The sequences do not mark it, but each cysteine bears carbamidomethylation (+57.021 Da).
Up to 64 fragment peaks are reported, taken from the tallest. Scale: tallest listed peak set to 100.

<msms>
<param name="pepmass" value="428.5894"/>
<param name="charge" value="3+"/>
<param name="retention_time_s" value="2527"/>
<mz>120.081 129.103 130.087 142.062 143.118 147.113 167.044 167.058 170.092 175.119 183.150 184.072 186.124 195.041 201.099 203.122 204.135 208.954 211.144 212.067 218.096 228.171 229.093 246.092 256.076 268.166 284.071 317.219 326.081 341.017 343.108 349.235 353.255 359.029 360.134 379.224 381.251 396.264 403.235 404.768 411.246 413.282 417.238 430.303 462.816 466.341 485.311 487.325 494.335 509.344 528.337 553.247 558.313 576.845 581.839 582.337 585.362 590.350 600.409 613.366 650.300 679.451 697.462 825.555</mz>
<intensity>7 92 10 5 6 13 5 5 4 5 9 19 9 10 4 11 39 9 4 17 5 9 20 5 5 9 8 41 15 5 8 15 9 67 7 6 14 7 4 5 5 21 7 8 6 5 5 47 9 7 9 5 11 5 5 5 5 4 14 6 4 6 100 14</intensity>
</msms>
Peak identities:
  147.113 y1 +K
  204.135 y2 +G
  317.219 y3 +L
  430.303 y4 +L
  487.325 y5 +G
  600.409 y6 +L
  697.462 y7 +P
  349.235 y7++
  825.555 y8 +K
  413.282 y8++
  462.816 y9++ +V
  528.337 y10++ +M
  585.362 y11++ +N
  229.093 b2 +NN
  360.134 b3 +M
  129.103 y1-H2O
  130.087 y1-NH3
  186.124 y2-H2O
  404.768 y8-NH3++
  576.845 y11-NH3++
  212.067 b2-NH3
  343.108 b3-NH3
  201.099 a2
  183.150 int. PL-CO
  211.144 int. PL
  218.096 int. NM-CO
  228.171 int. VK
  246.092 int. NM
  268.166 int. PLG
  381.251 int. PLGL
  396.264 int. KPLG
  494.335 int. PLGLL
Putative IDs: {"NNMVKPLGLLGK": "99%"}
Modified residues: none; Molecular formula: C57H102N16O15S; Bonds covered: 11 of 11

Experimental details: The material is from Homo sapiens. Fragmentation technique: HCD.